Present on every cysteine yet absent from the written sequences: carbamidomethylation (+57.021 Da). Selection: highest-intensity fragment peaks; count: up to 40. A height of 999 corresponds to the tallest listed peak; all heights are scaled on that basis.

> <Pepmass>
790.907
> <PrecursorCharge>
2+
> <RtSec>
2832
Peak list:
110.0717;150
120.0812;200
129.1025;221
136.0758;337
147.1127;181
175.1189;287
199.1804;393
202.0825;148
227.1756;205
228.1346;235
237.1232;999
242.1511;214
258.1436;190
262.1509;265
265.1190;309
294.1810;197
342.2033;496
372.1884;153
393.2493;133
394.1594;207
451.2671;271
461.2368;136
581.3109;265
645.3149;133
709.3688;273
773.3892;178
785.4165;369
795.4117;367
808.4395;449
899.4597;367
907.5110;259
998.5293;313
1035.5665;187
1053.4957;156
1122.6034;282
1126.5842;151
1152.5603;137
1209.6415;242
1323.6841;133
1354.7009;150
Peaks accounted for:
ion	m/z
y1 +K	147.1127
y2 +F	294.1810
y3 +V	393.2493
y5 +GM	581.3109
y6 +Q	709.3688
y7 +V	808.4395
y8 +V	907.5110
y9 +Q	1035.5665
y10 +S	1122.6034
y11 +S	1209.6415
y12 +N	1323.6841
b3 +SGL	258.1436
b4 +N	372.1884
b8	773.3892
y1-18	129.1025
F immonium	120.0812
Best hit: SGLNSSQVVQGMVFK
Chance of being right: 99%
Formula: C68H113N19O22S
Calculated monoisotopic mass: 1579.8028 Da
Bonds covered: 11 of 14
Protein: T-complex protein 1 subunit theta (PSYICH_LOCUS4085, A0A9P0CHY5)
Residues: 210-224
Organism: Psylliodes chrysocephalus
Neutral mass: 1579.799 Da
Peptide ends: one end was not made by the enzyme
Order taken from the database: S1-L3, G11-M12

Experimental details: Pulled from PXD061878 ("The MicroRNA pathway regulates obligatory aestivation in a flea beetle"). Sample: Psylliodes chrysocephalus. Sample conditions: material: whole body, adult females (pool of 4). Enzymatic digestion was performed using trypsin. Precursors were fragmented using HCD; instrument: Q Exactive.